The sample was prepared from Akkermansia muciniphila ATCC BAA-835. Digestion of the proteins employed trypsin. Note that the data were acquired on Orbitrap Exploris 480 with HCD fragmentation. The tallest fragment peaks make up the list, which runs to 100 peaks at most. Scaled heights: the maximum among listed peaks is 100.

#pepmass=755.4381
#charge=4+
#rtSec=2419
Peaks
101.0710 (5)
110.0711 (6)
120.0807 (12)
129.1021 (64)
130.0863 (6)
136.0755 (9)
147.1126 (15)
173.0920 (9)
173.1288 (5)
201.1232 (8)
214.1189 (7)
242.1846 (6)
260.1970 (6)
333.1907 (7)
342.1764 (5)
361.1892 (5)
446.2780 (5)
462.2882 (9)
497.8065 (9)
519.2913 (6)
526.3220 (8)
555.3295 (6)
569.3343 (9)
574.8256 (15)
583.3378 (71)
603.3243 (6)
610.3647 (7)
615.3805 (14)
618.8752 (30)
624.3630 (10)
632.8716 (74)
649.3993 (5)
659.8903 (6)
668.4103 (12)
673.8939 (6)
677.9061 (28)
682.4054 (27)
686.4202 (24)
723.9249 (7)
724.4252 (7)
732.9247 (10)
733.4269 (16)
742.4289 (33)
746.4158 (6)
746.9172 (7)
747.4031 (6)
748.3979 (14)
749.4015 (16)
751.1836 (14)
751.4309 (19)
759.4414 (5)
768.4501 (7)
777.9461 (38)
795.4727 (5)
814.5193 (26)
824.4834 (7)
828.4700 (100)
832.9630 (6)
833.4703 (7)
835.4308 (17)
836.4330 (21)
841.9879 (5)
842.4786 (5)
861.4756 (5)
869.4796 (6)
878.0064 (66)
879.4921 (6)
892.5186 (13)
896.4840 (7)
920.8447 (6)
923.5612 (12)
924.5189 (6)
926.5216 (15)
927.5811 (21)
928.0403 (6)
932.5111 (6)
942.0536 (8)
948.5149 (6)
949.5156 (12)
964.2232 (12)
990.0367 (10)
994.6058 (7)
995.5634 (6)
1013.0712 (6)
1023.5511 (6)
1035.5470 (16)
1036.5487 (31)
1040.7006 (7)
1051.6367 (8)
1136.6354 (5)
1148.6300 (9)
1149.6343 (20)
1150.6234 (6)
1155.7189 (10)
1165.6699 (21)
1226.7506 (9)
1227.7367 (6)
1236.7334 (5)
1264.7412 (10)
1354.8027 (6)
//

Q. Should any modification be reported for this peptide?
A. No, none to report.

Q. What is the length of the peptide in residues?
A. The peptide is 30 residues long.

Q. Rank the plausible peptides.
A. {"KLTDRPIVAGNVVTAEGAADLIKAGVQAIK": "99%"}

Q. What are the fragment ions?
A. 828.47 y17^2; 632.87 b12^2; 583.34 b11^2; 878.01 y18^2; 129.10 y1-H2O; 777.95 y16^2; 742.43 y15^2; 677.91 y14^2; 682.41 b13^2; 814.52 y8; 686.42 y7; 1165.67 b11; 751.43 p-NH3^4 isotope; 733.43 y15-H2O^2; 147.11 y1; 574.83 b11-NH3^2; 926.52 y28^3; 615.38 y6; 751.18 p-NH3^4; 923.56 b8; 964.22 y29^3; 1155.72 y11; 732.92 b14^2; 1264.74 b12; 990.04 b20^2; 624.36 b12-NH3^2; 497.81 b9^2; 1226.75 y12; 1148.63 b11-NH3; 462.29 b8^2; 173.09 internal TA; 1051.64 b10; 526.32 b10^2; 201.12 internal VT; 724.43 b14-NH3^2; 214.12 internal NV; 833.47 b16^2 isotope; 723.92 b14-H2O^2; 994.61 b9; 768.45 b15^2; 242.18 b2; 673.89 b13-NH3^2; 130.09 y1-NH3; 1354.80 y14; 869.48 y18-NH3^2; 832.96 b16^2; 260.20 y2; 1013.07 y21^2; 932.51 b19^2; 649.40 y13^2; 101.07 imm(Q); 173.13 internal VT-CO; 342.18 internal VAGN; 861.48 b17^2; 759.44 b15-H2O^2

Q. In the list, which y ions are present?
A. y1, y2, y6, y7, y8, y11, y12, y13, y14, y15, y16, y17, y18, y21, y28 and y29.

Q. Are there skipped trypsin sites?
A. 2 missed, following K1 and K23.